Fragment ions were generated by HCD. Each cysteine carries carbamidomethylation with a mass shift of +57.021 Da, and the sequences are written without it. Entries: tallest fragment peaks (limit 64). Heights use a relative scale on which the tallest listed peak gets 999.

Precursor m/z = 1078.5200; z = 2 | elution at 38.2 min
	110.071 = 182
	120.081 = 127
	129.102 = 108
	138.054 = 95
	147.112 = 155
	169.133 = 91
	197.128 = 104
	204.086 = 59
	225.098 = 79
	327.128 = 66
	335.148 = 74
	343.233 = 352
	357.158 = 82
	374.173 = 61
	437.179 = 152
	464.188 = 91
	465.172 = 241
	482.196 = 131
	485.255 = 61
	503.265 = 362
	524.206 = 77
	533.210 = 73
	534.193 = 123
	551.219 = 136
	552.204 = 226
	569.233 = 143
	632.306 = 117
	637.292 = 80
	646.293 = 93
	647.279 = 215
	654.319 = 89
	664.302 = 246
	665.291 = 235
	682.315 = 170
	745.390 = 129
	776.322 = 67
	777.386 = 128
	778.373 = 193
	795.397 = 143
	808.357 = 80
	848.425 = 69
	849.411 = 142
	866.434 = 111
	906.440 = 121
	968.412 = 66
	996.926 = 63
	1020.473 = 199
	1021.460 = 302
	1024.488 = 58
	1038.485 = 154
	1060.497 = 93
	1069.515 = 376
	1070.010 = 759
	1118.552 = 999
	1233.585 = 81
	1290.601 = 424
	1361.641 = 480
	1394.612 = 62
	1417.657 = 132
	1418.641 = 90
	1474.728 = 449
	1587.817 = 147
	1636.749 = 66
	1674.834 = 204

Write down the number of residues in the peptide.
19 residues long.

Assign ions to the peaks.
1118.552 [y9], 1070.010 [parent-17^2+], 1361.641 [y12], 1474.728 [y13], 1290.601 [y11], 1069.515 [parent-18^2+], 503.265 [y4], 343.233 [y3], 1021.460 [b10-17], 664.302 [b6-18], 465.172 [b4-17], 665.291 [b6-17], 552.204 [b5-17], 1674.834 [y15], 1020.473 [b10-18], 778.373 [b7-17], 110.071 [immonium H], 682.315 [b6], 147.112 [y1], 1038.485 [b10], 1587.817 [y14], 569.233 [b5], 795.397 [b7], 849.411 [b8-17], 551.219 [b5-18], 482.196 [b4], 745.390 [y6], 777.386 [b7-18], 120.081 [immonium F], 632.306 [y5], 866.434 [b8], 129.102 [y1-18], 197.128 [internal PV], 169.133 [internal PV-28], 464.188 [b4-18], 654.319 [a6], 357.158 [internal CPV], 1233.585 [y10], 637.292 [y11-17^2+], 225.098 [internal HS], 848.425 [b8-18], 776.322 [internal PFELEC], 1636.749 [b15-17], 327.128 [b3-18], 1394.612 [b13-17], 374.173 [internal PFE], 485.255 [y4-18]

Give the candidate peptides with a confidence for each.
QSEHSILAGDPFELECPVK
Reliability: almost certain, 99%
Close rivals: none close